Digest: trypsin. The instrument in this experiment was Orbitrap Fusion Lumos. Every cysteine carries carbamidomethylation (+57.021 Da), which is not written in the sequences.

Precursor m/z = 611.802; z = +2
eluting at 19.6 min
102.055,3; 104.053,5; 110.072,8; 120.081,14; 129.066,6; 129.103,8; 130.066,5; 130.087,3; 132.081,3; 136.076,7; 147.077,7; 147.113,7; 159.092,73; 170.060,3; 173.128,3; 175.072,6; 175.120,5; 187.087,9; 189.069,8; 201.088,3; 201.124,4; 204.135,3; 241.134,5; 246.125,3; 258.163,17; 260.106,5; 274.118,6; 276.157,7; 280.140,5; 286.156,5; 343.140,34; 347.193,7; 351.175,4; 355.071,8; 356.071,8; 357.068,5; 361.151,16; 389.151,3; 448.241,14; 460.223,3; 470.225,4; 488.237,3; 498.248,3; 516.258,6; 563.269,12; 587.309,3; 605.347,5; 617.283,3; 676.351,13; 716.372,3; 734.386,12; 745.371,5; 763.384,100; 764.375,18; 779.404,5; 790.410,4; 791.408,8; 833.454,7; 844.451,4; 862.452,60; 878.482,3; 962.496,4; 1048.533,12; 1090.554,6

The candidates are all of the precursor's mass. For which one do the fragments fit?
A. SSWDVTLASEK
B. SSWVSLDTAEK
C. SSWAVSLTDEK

The peptide is SSWVSLDTAEK (B). The matched b and y ions number 6 for A, 12 for B and 7 for C.

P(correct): 0.99
Assignments: 102.055 is E immonium, 129.103 is y1-H2O, 130.087 is y1-NH3, 147.077 is a2, 147.113 is y1, 159.092 is W immonium, 173.128 is internal-SL-CO, 175.072 is b2, 201.088 is internal-AE, 201.124 is internal-SL, 246.125 is internal-SW-CO, 258.163 is internal-WV-CO, 274.118 is internal-SW, 276.157 is y2, 286.156 is internal-WV, 343.140 is b3-H2O, 347.193 is y3, 361.151 is b3, 448.241 is y4, 460.223 is b4, 516.258 is y9-NH3++, 563.269 is y5, 676.351 is y6, 745.371 is y7-H2O, 763.384 is y7, 862.452 is y8, 1048.533 is y9